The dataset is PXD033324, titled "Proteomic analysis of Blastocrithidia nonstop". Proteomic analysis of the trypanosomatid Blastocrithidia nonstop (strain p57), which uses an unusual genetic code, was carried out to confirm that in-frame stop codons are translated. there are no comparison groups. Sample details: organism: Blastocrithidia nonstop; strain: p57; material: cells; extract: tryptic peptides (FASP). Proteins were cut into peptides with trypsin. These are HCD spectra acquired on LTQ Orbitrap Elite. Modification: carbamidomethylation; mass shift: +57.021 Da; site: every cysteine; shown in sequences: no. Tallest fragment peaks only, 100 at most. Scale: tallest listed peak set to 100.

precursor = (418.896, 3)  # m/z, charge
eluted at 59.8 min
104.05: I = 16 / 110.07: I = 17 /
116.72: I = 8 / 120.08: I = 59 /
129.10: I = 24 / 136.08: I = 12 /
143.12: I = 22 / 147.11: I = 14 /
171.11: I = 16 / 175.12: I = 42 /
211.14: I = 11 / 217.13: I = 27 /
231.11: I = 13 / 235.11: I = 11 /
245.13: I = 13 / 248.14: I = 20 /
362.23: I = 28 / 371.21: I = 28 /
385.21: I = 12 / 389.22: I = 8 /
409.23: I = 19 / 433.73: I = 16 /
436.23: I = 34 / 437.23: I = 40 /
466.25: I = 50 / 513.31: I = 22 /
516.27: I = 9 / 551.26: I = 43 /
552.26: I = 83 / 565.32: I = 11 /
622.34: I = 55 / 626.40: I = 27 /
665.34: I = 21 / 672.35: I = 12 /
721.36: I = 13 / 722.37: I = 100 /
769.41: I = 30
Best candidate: QFIPFGVGPHR
How sure: 99%
Lower-ranked matches: nothing close
Mods: none
Chemical formula: C60H87N17O13
Monoisotopic mass: 1253.6669 Da
Intensity explained: 38%
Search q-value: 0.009
Observed mass: 1253.666 Da
Peaks accounted for:
175.12: y1
409.23: y3
466.25: y4
565.32: y5
622.34: y6
769.41: y7
385.21: y7 2+
433.73: y8 2+
389.22: b3
371.21: b3-H2O
672.35: b6-H2O
248.14: a2
110.07: immonium H
120.08: immonium F